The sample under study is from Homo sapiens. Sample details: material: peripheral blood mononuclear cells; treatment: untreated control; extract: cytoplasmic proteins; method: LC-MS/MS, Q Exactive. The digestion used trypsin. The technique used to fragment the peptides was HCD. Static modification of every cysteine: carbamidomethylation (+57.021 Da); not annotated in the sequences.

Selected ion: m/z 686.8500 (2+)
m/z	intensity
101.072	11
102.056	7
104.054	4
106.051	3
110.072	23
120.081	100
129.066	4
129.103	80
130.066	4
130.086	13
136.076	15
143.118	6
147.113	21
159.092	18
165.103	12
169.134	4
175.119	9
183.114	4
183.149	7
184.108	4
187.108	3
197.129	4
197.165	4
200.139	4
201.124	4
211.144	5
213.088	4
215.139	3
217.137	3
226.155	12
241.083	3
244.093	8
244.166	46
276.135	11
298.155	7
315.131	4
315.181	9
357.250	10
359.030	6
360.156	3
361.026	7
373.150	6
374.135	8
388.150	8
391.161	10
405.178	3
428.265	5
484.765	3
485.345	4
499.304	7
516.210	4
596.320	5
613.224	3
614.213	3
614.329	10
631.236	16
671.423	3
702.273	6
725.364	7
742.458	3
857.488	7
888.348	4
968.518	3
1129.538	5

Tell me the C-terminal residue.
K (lysine).

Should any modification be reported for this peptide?
Yes, cyclisation to pyroglutamate on the N-terminus.

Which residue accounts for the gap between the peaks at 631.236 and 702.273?
Delta = 71.037; match: alanine (A) (residue mass 71.037).

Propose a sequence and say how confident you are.
#1 [Gln->pyro-Glu]-QEFQDAWKLPK [near certain, 99%]

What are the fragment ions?
101.072 -> Imm-Q, 102.056 -> Imm-E, 120.081 -> Imm-F, 129.103 -> y1-H2O, 130.086 -> y1-NH3, 147.113 -> y1, 159.092 -> Imm-W, 183.149 -> internal-LP-CO, 211.144 -> internal-LP, 213.088 -> a2, 226.155 -> y2-H2O, 241.083 -> b2, 244.093 -> internal-QD, 244.166 -> y2, 276.135 -> internal-FQ, 315.131 -> internal-QDA, 315.181 -> internal-WK, 357.250 -> y3, 360.156 -> a3, 373.150 -> internal-DAW, 388.150 -> b3, 391.161 -> internal-FQD, 405.178 -> internal-EFQ, 428.265 -> internal-WKL, 484.765 -> y8-NH3++, 485.345 -> y4, 499.304 -> internal-AWKL, 516.210 -> b4, 613.224 -> b5-H2O, 614.213 -> b5-NH3, 631.236 -> b5, 671.423 -> y5, 702.273 -> b6, 742.458 -> y6, 857.488 -> y7, 888.348 -> b7, 968.518 -> y8-NH3, 1129.538 -> b9

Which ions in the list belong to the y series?
y1, y2, y3, y4, y5, y6 and y7.

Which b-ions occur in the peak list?
b2, b3, b4, b5, b6, b7 and b9.

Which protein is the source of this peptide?
NADPH oxidase 2 (CYBB, P04839), residues 374 to 384.